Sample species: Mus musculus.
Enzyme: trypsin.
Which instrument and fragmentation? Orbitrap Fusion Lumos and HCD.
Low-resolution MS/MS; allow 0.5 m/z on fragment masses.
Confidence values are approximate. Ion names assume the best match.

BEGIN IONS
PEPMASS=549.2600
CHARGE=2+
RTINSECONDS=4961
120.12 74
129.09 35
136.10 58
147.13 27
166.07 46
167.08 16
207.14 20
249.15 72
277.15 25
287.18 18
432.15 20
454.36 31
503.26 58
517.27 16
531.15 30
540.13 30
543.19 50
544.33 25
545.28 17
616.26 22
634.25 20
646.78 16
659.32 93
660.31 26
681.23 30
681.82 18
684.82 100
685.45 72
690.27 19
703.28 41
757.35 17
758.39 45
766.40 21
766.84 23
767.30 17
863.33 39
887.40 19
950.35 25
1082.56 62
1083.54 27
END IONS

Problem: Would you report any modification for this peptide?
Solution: Yes, the following: carbamidomethylation on C3 and carbamidomethylation on C7.

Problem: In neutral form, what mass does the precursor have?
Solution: Evaluating 2 × (m/z − 1.00728) gives 1096.505 Da.

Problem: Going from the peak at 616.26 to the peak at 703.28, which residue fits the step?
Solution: It works out to 87.02, which fits serine (S) (residue mass 87.03).

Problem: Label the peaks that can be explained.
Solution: 129.09 [y1-H2O]; 147.13 [y1]; 207.14 [a2]; 432.15 [y7²⁺]; 503.26 [y4]; 540.13 [p-H2O²⁺]; 616.26 [y5]; 703.28 [y6]; 863.33 [y7]; 950.35 [y8]

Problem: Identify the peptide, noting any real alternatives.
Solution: FSC[Carbamidomethyl]SLPC[Carbamidomethyl]VK - almost certain, 99%

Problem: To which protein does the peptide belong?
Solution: Box C/D snoRNA protein 1 (Znhit6, Q3UFB2), residues 229 to 237.

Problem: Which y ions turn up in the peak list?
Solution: y1, y4, y5, y6, y7 and y8.